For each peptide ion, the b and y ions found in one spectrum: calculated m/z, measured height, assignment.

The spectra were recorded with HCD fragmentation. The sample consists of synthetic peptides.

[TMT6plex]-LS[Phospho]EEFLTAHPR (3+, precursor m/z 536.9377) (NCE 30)
175.119 5 y1
205.119 8 y3 2+
240.638 6 y4 2+
272.172 27 y2
291.161 20 y5 2+
343.254 2 b1
347.703 14 y6 2+
409.231 26 y3
421.238 7 y7 2+
480.268 37 y4
485.759 1 y8 2+
581.315 100 y5
639.295 6 b3
669.321 2 b9 2+
694.399 28 y6
768.338 41 b4
841.468 7 y7
915.406 36 b5
1028.490 5 b6

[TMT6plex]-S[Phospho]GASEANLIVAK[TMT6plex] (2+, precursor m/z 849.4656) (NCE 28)
376.276 90 y1
397.169 49 b1
447.313 100 y2
454.190 3 b2
525.227 25 b3
546.381 86 y3
612.259 4 b4
659.465 41 y4
741.302 12 b5
772.549 20 y5
812.339 12 b6
886.592 25 y6
926.382 17 b7
957.629 29 y7
1039.466 14 b8
1086.672 12 y8
1152.550 19 b9
1173.704 16 y9
1244.741 6 y10
1251.618 13 b10
1301.763 24 y11
1322.656 7 b11

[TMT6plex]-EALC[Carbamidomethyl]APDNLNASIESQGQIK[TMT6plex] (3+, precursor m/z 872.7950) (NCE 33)
359.213 2 b1
376.276 35 y1
430.250 3 b2
489.360 16 y2
543.334 9 b3
617.418 6 y3
674.440 29 y4
703.365 16 b4
774.402 49 b5
802.498 6 y5
873.465 100 y14 2+
889.530 21 y6
986.481 7 b7
1018.573 19 y7
1100.524 12 b8
1131.657 5 y8
1213.608 8 b9
1218.689 6 y9
1289.726 2 y10
1327.651 4 b10
1398.688 4 b11

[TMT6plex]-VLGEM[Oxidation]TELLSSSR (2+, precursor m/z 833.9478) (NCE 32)
175.119 25 y1
262.151 6 y2
329.239 100 b1
349.183 7 y3
436.215 12 y4
442.323 53 b2
499.344 14 b3
549.299 8 y5
628.387 29 b4
662.383 32 y6
775.422 7 b5
791.426 27 y7
876.470 7 b6
892.473 14 y8
1005.512 17 b7
1039.509 7 y9
1118.596 15 b8
1225.573 20 y11
1231.681 10 b9
1318.713 3 b10
1338.657 28 y12

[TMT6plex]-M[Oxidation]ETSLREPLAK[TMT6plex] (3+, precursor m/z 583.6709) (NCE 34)
280.702 2 y3 2+
329.228 25 y4 2+
376.276 26 y1
377.206 5 b1
447.313 46 y2
471.800 4 y6 2+
482.260 20 b6 2+
506.248 10 b2
528.342 9 y7 2+
546.781 24 b7 2+
560.397 18 y3
571.858 46 y8 2+
607.296 4 b3
622.382 46 y9 2+
651.850 3 b9 2+
657.450 100 y4
686.904 40 y10 2+
694.328 8 b4
786.492 18 y5
807.412 4 b5